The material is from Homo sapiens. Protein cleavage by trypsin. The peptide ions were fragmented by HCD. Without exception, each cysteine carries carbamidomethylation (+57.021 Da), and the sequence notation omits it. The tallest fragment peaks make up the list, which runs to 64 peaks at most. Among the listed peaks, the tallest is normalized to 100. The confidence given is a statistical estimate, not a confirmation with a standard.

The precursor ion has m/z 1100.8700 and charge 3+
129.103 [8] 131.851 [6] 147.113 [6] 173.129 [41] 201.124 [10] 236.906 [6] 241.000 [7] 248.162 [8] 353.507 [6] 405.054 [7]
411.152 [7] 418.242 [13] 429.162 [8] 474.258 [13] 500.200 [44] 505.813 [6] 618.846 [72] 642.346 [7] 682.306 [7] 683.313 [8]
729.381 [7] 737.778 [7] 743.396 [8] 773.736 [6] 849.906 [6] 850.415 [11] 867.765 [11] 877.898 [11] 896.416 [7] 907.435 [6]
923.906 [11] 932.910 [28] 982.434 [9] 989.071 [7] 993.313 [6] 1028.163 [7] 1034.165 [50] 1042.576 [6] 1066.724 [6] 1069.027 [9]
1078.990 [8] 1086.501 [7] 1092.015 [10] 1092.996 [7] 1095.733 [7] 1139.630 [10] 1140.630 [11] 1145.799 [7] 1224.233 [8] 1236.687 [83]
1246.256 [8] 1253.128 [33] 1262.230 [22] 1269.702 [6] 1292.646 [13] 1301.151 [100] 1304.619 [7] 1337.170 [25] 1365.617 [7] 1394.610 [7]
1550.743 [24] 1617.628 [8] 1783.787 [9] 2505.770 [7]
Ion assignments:
129.103 y1-18
147.113 y1
173.129 a2
201.124 b2
248.162 y2
429.162 int. PDSE
474.258 y4
500.200 int. PDSEA
618.846 y12^2+
642.346 y6
682.306 b7-18
729.381 y7
1034.165 y30^3+
1042.576 y10
1139.630 y11
1140.630 y11 13C
1236.687 y12
1292.646 y25-17^2+
1301.151 y25^2+
1550.743 y30^2+
Rank 1: TVPDSEAPPGWDRADSGPTQPPLSLSPAPETK
How sure: 90%
Molecular formula: C144H222N38O51 | Monoisotopic mass: 3299.5946 Da | Mass error: -2.0 ppm | Share of listed intensity explained: 56% | Bond coverage: 10 of 31 | Source protein: Protein transport protein Sec16A (SEC16A, O15027)